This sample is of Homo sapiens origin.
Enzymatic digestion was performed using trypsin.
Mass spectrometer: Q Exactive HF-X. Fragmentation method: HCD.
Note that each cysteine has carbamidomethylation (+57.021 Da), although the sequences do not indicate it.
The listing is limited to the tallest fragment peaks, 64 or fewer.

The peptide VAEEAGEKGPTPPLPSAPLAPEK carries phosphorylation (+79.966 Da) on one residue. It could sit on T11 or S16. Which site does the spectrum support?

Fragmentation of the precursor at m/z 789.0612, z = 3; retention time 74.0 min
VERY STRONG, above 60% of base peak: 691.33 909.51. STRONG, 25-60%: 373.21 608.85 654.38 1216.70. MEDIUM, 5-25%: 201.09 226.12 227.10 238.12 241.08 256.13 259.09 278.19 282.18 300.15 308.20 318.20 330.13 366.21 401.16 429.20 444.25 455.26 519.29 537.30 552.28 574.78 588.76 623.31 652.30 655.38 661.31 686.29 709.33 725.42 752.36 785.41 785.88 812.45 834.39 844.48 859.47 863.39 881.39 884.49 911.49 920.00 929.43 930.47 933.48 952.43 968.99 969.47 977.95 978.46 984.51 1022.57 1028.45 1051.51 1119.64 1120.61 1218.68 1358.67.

Putting the modification on T11 matches y_12^2 at 608.85, y_9 at 909.51 and y_12 at 1216.70; putting it on S16 does not. Result: site T11, VAEEAGEKGPT(ph)PPLPSAPLAPEK.

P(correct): 99%
Interpreted peaks: int. AE at 201.09, int. PE at 227.10, int. PSA-18 at 238.12, int. EE-18 at 241.08, int. PSA at 256.13, int. EE at 259.09, int. APL at 282.18, b_3 at 300.15, int. PPL at 308.20, int. AEE at 330.13, y_3 at 373.21, b_4 at 429.20, y_4 at 444.25, y_9^2 at 455.26, int. PSAPLA at 537.30, b_12-98^2 at 574.78, y_12^2 at 608.85, b_13-98^2 at 623.31, y_6 at 654.38, b_7 at 686.29, y_7 at 725.42, y_8 at 812.45, y_18-98^2 at 884.49, y_9 at 909.51, y_19-98^2 at 920.00, y_18^2 at 933.48, y_19^2 at 968.99, b_11-98 at 1051.51, y_11 at 1119.64, y_12 at 1216.70